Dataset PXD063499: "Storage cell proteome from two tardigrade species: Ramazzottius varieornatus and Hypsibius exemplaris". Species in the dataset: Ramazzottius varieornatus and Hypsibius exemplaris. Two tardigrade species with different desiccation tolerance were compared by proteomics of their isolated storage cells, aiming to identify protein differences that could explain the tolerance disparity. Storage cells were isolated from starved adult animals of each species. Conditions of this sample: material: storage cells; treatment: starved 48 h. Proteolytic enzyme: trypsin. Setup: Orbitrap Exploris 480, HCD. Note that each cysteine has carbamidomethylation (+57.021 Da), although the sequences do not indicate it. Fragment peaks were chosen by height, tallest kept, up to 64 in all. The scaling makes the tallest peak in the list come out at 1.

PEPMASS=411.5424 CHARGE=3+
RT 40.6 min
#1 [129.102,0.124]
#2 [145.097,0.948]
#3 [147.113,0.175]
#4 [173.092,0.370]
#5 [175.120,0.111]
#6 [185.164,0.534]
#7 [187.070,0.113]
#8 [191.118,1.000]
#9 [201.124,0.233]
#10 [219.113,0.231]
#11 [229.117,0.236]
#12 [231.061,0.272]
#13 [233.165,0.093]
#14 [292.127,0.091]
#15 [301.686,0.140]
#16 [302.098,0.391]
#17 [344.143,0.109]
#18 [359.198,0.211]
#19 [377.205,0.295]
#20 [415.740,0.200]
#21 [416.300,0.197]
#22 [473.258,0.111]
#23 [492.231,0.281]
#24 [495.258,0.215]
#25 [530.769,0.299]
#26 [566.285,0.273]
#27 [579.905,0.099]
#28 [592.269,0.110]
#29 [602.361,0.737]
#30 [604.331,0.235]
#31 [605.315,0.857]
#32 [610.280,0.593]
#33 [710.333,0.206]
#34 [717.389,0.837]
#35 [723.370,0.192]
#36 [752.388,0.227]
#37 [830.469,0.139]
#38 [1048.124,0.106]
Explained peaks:
147.11  y1
416.30  y3
602.36  y5
301.69  y5^2
717.39  y6
359.20  y6^2
830.47  y7
415.74  y7^2
473.26  y8^2
530.77  y9^2
566.29  y10^2
173.09  b2
129.10  y1-H2O
145.10  a2
187.07  internal AD
201.12  internal DL-CO
229.12  internal DL
231.06  internal DD
302.10  internal ADD
344.14  internal DDL
Proposed peptide: TADDLDGELRK
How sure: very high, 99%
Runners-up: n/a
Elemental formula: C50H85N15O21; Calculated mass: 1231.6044 Da; Matched intensity: 53%; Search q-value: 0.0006; From protein: Spectrin beta chain, non-erythrocytic 5 (BV898_18576, A0A9X6NHU7); Protein positions: 1559-1569; Species: Hypsibius exemplaris; Order not fixed by the main ion series: G7-E8, L9-R10